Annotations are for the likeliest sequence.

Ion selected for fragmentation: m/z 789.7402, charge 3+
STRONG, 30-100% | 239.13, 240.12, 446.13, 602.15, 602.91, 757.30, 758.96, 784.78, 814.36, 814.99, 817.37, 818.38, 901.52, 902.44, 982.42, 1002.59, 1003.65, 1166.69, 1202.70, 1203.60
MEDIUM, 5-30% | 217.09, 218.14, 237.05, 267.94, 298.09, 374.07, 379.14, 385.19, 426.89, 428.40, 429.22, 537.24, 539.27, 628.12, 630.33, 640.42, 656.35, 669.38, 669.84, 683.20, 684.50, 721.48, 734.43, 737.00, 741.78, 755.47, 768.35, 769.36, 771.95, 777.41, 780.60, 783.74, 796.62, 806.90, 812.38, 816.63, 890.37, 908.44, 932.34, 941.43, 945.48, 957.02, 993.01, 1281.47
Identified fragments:
* 1002.59 = y10
* 901.52 = y9
* 602.15 = b10++
* 814.36 = y8
* 757.30 = y7
* 240.12 = b2-NH3
* 1202.70 = b10
* 1203.60 = b10 iso1
* 239.13 = b2-H2O
* 1003.65 = y10 iso1
* 446.13 = y4
* 379.14 = y7++
* 783.74 = p-H2O+++
* 768.35 = b13-H2O++
* 777.41 = b13++
* 429.22 = y4-NH3
* 218.14 = y2
* 385.19 = b3
* 683.20 = b11++
* 684.50 = b18+++
* 298.09 = b5++
First choice: KQKPISEEFDYTSGPTIEVAK - 99%
Chemical formula: C106H167N25O36
Monoisotopic mass: 2366.2006 Da
Bond coverage: 10 of 20
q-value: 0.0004
Observed mass: 2366.199 Da

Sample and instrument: Sample from Arabidopsis thaliana. Conditions of this sample: genotype: DCS6 overexpression (YFP tag); treatment: immunoprecipitation bait DCS6 (YFP tag). Peptides were generated by digestion with trypsin. Mass spectrometer: Orbitrap Fusion. Fragmentation method: HCD. The fragment scans are low resolution (about ±0.5 m/z).